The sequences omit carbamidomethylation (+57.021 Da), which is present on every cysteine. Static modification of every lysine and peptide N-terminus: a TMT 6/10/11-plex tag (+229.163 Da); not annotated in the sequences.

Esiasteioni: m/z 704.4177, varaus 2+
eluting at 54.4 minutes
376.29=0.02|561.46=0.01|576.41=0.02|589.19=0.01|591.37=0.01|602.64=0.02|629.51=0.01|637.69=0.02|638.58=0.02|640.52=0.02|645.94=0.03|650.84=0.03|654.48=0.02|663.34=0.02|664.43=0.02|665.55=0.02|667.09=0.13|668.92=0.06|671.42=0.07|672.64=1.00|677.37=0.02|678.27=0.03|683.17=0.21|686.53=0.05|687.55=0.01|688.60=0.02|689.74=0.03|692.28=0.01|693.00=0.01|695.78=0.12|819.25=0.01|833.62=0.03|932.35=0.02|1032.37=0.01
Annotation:
686.53  b4-NH3
Best candidate: M[Oxidation]VLNESLK (confidence 90%)
Share of listed intensity explained: 2%
Protein: Ribosomal RNA processing protein 1 homolog A (RRP1, P56182)
Protein positions: 124-131
Measured neutral mass: 1406.821 Da

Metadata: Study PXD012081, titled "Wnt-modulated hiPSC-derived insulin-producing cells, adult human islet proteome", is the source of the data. The sample analysed here came from Homo sapiens. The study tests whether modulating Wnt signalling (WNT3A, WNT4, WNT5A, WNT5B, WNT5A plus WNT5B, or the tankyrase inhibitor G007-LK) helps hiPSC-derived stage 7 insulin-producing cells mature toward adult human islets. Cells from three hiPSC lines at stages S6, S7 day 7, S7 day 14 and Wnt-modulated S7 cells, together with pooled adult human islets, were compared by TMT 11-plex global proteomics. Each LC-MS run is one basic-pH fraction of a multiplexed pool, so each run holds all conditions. Conditions of this sample: run type: fraction series; material: hiPSC-derived pancreatic endocrine cells and adult pancreatic islets (mixed in TMT pool); extract: basic pH reversed-phase peptide fraction. The digesting enzyme was trypsin. MS instrument: Orbitrap Fusion | fragmentation: CID. Fragment m/z values are accurate only to about 0.5.